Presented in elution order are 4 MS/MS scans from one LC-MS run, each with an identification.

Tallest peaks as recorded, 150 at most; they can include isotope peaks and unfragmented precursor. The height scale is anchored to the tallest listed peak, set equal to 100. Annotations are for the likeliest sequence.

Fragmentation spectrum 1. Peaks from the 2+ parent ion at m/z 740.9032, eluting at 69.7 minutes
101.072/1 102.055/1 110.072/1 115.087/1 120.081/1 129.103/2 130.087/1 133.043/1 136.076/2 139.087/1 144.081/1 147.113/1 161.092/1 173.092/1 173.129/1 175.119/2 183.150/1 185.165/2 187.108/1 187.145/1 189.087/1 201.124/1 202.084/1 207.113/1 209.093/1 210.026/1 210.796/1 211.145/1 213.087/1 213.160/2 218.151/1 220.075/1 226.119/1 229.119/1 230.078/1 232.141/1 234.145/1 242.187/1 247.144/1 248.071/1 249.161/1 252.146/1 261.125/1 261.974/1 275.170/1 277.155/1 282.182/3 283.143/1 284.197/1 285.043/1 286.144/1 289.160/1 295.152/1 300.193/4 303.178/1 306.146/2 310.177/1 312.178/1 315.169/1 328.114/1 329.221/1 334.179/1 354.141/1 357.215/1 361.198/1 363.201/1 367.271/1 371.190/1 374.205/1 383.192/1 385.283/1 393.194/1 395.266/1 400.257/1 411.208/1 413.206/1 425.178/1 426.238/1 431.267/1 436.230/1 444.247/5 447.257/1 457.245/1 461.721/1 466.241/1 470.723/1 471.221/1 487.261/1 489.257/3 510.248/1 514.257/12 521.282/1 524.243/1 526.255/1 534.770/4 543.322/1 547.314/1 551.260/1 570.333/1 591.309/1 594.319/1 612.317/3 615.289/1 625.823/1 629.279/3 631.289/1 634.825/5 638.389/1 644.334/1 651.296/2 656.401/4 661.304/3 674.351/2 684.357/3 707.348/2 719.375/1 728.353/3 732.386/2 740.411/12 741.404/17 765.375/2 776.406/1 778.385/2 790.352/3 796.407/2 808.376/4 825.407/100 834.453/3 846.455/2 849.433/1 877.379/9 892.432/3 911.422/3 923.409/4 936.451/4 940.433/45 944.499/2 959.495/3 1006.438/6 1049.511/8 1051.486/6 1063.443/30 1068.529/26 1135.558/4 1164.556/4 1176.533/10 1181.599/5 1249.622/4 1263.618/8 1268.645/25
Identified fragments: 175.119 [y(1) +R] | 312.178 [y(2) +H] | 514.257 [y(4) +AM] | 629.279 [y(5) +D] | 728.353 [y(6) +V] | 825.407 [y(7) +P] | 413.206 [y(7)++] | 940.433 [y(8) +D] | 470.723 [y(8)++] | 1068.529 [y(9) +K] | 534.770 [y(9)++] | 591.309 [y(10)++ +L] | 1268.645 [y(11) +S] | 634.825 [y(11)++] | 684.357 [y(12)++ +V] | 213.160 [b(2) +IV] | 300.193 [b(3) +S] | 656.401 [b(6) +LKD] | 295.152 [y(2)-NH3] | 808.376 [y(7)-NH3] | 923.409 [y(8)-NH3] | 526.255 [y(9)-NH3++] | 625.823 [y(11)-H2O++] | 282.182 [b(3)-H2O] | 395.266 [b(4)-H2O] | 638.389 [b(6)-H2O] | 185.165 [a(2)] | 732.386 [precursor-NH3++] | 173.129 [internal-SL-CO] | 187.108 [internal-VS] | 201.124 [internal-SL] | 213.087 [internal-DP] | 242.187 [internal-LK] | 329.221 [internal-SLK] | 357.215 [internal-LKD] | 383.192 [internal-PVDA] | 444.247 [internal-SLKD] | 651.296 [internal-PVDAMH] | 110.072 [immonium H]
Peptide candidates: {"IVSLKDPVDAMHR": "99%"}
Probably mixed in: AAYLGESEGDWAGR, 2+, precursor 741.34. Ions: 232.141 [y(2)] | 303.178 [y(3)] | 306.146 [b(3)] | 489.257 [y(4)] | 661.304 [y(6)] | 790.352 [y(7)] | 877.379 [y(8)] | 1063.443 [y(10)] | 1176.533 [y(11)]

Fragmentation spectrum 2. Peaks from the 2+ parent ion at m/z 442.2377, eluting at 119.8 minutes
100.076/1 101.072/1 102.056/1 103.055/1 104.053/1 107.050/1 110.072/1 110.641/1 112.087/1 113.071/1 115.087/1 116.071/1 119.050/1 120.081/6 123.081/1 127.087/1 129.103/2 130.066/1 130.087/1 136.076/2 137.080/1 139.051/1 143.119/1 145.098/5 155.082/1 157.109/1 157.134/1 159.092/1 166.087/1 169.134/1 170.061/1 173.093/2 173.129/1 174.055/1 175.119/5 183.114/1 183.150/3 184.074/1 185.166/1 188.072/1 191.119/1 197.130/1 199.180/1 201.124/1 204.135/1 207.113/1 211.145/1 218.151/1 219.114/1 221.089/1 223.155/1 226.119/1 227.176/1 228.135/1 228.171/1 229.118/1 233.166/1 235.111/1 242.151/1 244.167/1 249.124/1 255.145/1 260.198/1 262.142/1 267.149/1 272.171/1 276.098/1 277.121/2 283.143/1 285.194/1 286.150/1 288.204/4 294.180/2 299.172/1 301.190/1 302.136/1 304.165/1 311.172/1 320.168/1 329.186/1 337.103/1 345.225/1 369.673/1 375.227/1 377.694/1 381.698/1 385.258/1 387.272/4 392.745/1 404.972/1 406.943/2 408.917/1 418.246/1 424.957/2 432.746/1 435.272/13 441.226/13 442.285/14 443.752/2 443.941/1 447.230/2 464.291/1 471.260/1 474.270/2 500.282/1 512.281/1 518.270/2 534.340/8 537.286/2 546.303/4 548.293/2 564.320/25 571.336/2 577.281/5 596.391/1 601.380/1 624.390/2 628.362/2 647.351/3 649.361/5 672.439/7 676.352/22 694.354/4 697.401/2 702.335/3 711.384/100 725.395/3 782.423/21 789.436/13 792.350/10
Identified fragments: 175.119 [y(1) +R] | 288.204 [y(2) +L] | 435.272 [y(3) +F] | 564.320 [y(4) +E] | 711.384 [y(5) +F] | 782.423 [y(6) +A] | 173.093 [b(2) +TA] | 157.109 [y(1)-H2O] | 418.246 [y(3)-NH3] | 546.303 [y(4)-H2O] | 694.354 [y(5)-NH3] | 155.082 [b(2)-H2O] | 145.098 [a(2)] | 191.119 [internal-AF-CO] | 219.114 [internal-AF] | 249.124 [internal-FE-CO] | 277.121 [internal-FE] | 102.056 [immonium E] | 112.087 [immonium R-NH3] | 120.081 [immonium F]
Peptide candidates: {"TAFEFLR": "99%"}

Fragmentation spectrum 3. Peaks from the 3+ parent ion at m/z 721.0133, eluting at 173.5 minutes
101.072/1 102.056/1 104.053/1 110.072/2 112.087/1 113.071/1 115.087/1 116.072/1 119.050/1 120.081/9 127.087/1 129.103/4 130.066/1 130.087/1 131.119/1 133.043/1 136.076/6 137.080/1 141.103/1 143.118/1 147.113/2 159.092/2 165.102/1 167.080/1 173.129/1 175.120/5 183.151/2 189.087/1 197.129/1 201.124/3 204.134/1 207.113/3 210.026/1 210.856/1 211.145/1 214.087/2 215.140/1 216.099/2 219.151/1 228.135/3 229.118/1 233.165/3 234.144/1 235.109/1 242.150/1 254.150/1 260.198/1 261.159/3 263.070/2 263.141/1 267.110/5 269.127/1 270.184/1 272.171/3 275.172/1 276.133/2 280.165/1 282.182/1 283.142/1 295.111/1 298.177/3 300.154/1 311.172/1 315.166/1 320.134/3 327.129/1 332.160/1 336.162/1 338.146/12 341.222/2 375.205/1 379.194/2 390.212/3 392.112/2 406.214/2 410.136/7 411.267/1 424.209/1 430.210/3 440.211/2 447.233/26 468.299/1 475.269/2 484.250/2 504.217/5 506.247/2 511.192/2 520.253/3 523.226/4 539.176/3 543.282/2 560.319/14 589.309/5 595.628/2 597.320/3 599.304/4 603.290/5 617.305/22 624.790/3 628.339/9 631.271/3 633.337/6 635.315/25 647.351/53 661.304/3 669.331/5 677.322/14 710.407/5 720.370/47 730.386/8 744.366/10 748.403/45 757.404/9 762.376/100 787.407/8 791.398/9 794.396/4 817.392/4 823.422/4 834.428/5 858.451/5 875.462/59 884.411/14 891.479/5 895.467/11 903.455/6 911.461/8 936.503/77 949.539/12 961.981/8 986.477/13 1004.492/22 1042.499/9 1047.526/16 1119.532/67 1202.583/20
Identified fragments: 175.120 [y(1) +R] | 390.212 [y(3) +SQ] | 447.233 [y(4) +G] | 560.319 [y(5) +I] | 647.351 [y(6) +S] | 762.376 [y(7) +D] | 875.462 [y(8) +I] | 1004.492 [y(9) +E] | 1119.532 [y(10) +D] | 267.110 [b(2) +EH] | 338.146 [b(3) +A] | 635.315 [b(6) +PSI] | 748.403 [b(7) +I] | 895.467 [b(8) +F] | 1042.499 [b(9) +M(ox)] | 430.210 [y(4)-NH3] | 543.282 [y(5)-NH3] | 744.366 [y(7)-H2O] | 624.790 [y(11)-H2O++] | 903.455 [y(16)-H2O++] | 320.134 [b(3)-H2O] | 504.217 [b(5)-H2O] | 617.305 [b(6)-H2O] | 730.386 [b(7)-H2O] | 102.056 [a(1)] | 173.129 [internal-SI-CO] | 201.124 [internal-SI] | 216.099 [internal-SQ] | 229.118 [internal-ID] | 233.165 [internal-IF-CO] | 261.159 [internal-IF] | 263.070 [internal-M(ox)D] | 280.165 [internal-PSI-H2O] | 295.111 [internal-FM(ox)] | 298.177 [internal-PSI] | 392.112 [internal-M(ox)DE] | 410.136 [internal-FM(ox)D] | 523.226 [internal-IFM(ox)D] | 101.072 [immonium Q] | 104.053 [immonium M] | 110.072 [immonium H] | 112.087 [immonium R-NH3] | 120.081 [immonium F]
Peptide candidates: {"EHAPSIIFM(ox)DEIDSIGSQR": "99%"}

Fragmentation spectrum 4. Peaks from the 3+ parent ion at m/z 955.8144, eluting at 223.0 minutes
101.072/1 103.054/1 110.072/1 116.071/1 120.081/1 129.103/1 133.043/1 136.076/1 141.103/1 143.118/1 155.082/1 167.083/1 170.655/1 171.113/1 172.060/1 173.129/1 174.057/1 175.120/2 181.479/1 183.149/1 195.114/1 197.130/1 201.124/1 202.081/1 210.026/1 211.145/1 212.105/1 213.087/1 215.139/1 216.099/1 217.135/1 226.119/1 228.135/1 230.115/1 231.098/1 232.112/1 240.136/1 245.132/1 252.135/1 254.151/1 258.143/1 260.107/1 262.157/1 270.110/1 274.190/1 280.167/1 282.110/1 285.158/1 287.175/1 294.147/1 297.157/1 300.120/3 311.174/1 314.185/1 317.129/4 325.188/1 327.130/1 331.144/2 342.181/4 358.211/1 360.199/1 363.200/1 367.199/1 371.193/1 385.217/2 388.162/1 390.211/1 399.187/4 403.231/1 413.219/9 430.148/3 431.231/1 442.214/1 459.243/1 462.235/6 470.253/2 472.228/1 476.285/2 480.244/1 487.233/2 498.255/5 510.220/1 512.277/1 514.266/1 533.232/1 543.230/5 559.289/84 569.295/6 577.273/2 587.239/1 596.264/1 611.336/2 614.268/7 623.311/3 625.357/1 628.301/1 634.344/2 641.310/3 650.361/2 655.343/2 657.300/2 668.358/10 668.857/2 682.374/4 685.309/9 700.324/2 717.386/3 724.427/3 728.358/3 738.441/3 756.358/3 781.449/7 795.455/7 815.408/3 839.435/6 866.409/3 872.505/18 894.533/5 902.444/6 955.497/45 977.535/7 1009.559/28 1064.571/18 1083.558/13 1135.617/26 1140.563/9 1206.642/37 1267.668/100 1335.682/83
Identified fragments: 175.120 [y(1) +R] | 363.200 [y(3) +TS] | 476.285 [y(4) +L] | 872.505 [y(7) +PWL] | 1009.559 [y(8) +H] | 1335.682 [y(11) +PND] | 1083.558 [y(19)++] | 1140.563 [y(20)++ +N] | 317.129 [b(3) +GVC(cam)] | 487.233 [b(5) +VA] | 129.103 [a(2)] | 459.243 [a(5)] | 285.158 [internal-AVN] | 325.188 [internal-LPN] | 327.130 [internal-PND] | 331.144 [internal-C(cam)VA] | 110.072 [immonium H] | 133.043 [immonium C(cam)]
Peptide candidates: {"GVC(cam)VAVNSATDLTELPNDHPWLLTSR": "90%"}

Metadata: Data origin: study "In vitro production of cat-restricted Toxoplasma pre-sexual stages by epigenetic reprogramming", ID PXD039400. Species in the dataset: Homo sapiens and Toxoplasma gondii RH. Recorded for this sample: strain: RH AP2XII-1 mAID / AP2XI-2 mAID; material: infected human foreskin fibroblast cells; genotype: AP2XII-1 and AP2XI-2 conditional double knockdown (auxin-inducible degron); treatment: indole-3-acetic acid (AP2 depletion); time: 48 h; medium: DMEM with 10% fetal bovine serum. Cleaved with trypsin. Measurements were performed with Q Exactive HF as the instrument.